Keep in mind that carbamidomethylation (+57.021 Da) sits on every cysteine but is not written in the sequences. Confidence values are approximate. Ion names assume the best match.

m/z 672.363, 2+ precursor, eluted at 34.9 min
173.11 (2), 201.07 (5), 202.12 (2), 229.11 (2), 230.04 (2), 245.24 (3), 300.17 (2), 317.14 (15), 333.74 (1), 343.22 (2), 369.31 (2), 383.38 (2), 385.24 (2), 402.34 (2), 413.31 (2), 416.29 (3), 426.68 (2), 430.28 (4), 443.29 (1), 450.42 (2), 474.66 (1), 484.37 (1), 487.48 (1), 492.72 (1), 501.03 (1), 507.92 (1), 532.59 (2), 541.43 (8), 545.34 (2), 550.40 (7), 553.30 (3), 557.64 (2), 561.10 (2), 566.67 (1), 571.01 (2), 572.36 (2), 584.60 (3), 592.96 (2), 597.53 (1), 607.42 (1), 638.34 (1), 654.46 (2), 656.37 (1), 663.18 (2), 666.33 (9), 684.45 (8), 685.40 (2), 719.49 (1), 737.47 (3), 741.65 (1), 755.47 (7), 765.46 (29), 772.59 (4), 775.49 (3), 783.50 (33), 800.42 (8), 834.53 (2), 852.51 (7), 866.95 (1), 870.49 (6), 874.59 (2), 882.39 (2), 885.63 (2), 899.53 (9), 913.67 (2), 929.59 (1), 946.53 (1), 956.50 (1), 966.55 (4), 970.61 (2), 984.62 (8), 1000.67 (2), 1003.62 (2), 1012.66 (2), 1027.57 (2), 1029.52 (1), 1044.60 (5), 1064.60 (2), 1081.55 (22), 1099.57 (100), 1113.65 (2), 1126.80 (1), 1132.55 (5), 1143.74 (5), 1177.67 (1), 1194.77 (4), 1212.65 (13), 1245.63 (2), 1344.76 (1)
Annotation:
245.24 → y2 +LL
1044.60 → y9
1143.74 → y10 +V
201.07 → b2 +EA
300.17 → b3 +V
684.45 → b6 +DRL
783.50 → b7 +V
870.49 → b8 +S
984.62 → b9 +N
1099.57 → b10 +D
1212.65 → b11 +L
553.30 → b5-18
666.33 → b6-18
765.46 → b7-18
852.51 → b8-18
966.55 → b9-18
1081.55 → b10-18
1194.77 → b11-18
685.40 → b6 13C
Rank 1: EAVDRLVSNDLL [0.99]
Modifications: none
Chemical formula: C57H98N16O21
Calculated mass: 1342.7092 Da
Intensity explained: 62%
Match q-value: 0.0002
Order not fixed by the main ion series: E1-A2, D4-L6

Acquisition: Recorded for this sample: run type: fraction series; organism: Candidatus Nanohaloarchaeum antarcticus with Halorubrum lacusprofundi (enrichment co-culture); material: cells (whole cell protein extract); extract: SDS-PAGE gel slice, in-gel trypsin digest; fraction: gel slice 52-95 kDa. The peptides come from proteins digested with trypsin. What were the spectra measured on? Orbitrap Fusion Lumos. Low-resolution MS/MS; allow 0.5 m/z on fragment masses.